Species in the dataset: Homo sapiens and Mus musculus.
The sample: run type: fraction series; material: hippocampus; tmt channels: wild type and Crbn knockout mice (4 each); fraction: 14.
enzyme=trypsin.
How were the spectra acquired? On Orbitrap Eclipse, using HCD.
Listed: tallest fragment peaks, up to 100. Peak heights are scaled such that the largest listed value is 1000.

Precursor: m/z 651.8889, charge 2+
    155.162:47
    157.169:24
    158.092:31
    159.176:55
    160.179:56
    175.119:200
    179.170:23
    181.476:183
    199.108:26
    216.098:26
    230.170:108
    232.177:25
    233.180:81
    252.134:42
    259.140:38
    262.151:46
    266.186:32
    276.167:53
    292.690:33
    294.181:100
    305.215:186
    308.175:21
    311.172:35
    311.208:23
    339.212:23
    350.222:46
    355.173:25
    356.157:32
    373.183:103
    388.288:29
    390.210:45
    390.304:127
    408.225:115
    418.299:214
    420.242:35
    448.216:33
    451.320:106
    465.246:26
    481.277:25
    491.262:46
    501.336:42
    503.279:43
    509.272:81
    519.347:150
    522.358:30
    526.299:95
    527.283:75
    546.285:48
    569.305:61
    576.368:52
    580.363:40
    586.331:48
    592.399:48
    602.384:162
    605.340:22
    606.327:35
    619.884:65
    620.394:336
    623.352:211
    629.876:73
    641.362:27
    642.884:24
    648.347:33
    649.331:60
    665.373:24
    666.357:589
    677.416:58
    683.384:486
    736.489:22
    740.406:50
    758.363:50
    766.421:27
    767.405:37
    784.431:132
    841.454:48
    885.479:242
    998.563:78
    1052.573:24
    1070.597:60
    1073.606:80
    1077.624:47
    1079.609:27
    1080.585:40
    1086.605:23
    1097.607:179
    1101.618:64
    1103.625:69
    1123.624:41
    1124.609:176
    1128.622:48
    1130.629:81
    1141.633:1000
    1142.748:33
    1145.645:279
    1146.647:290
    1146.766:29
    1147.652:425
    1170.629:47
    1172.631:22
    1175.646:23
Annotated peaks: 175.119: y1, 276.167: y2, 390.210: y3, 586.331: y5, 683.384: y6, 784.431: y7, 885.479: y8, 418.299: b1, 519.347: b2, 620.394: b3, 158.092: y1-NH3, 259.140: y2-NH3, 373.183: y3-NH3, 569.305: y5-NH3, 665.373: y6-H2O, 666.357: y6-NH3, 766.421: y7-H2O, 767.405: y7-NH3, 501.336: b2-H2O, 602.384: b3-H2O, 390.304: a1, 592.399: a3, 642.884: prec-H2O^2, 294.181: PPV internal, 311.172: PVN internal, 408.225: PPVN internal, 509.272: PPVNT internal, 305.215: whole tag
Match: [TMTpro]-LTTPPVNTR (near certain, 99%)
Elemental formula: C51[13C]7H100N14[15N]2O17
Intensity explained: 40%
Bond coverage: 7 of 8
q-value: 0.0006
Measured neutral mass: 1301.763 Da
Stretches of unproven order: P5-V6